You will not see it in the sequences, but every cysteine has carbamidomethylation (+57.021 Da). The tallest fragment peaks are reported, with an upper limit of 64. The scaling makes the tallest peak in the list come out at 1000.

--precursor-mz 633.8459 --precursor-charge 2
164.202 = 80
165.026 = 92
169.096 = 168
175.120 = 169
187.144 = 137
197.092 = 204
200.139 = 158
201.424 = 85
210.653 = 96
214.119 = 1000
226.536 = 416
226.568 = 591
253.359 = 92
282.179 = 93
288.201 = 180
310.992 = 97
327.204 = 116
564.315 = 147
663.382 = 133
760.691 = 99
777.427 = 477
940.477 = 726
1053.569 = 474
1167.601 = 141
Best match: VNIYNVFELR (99%)
PTMs: none
Monoisotopic mass: 1265.6768 Da
Precursor error: +0.3 ppm
Bond coverage: 8 of 9
Measured neutral mass: 1265.677 Da
Stretches of unproven order: F7-E8
Ions assigned:
164.202 = 80 "?"
165.026 = 92 "?"
169.096 = 168 "?"
175.120 = 169 "y1"
187.144 = 137 "?"
197.092 = 204 "b2-NH3"
200.139 = 158 "?"
201.424 = 85 "?"
210.653 = 96 "?"
214.119 = 1000 "b2"
226.536 = 416 "?"
226.568 = 591 "?"
253.359 = 92 "?"
282.179 = 93 "?"
288.201 = 180 "y2"
310.992 = 97 "?"
327.204 = 116 "b3"
564.315 = 147 "y4"
663.382 = 133 "y5"
760.691 = 99 "?"
777.427 = 477 "y6"
940.477 = 726 "y7"
1053.569 = 474 "y8"
1167.601 = 141 "y9"

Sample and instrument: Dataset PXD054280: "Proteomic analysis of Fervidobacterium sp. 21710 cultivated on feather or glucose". Sample conditions: organism: Fervidobacterium sp; strain: DSM 21710; genome: CP126500. Protease used: trypsin. Measurements were performed with Orbitrap Exploris 480 as the instrument.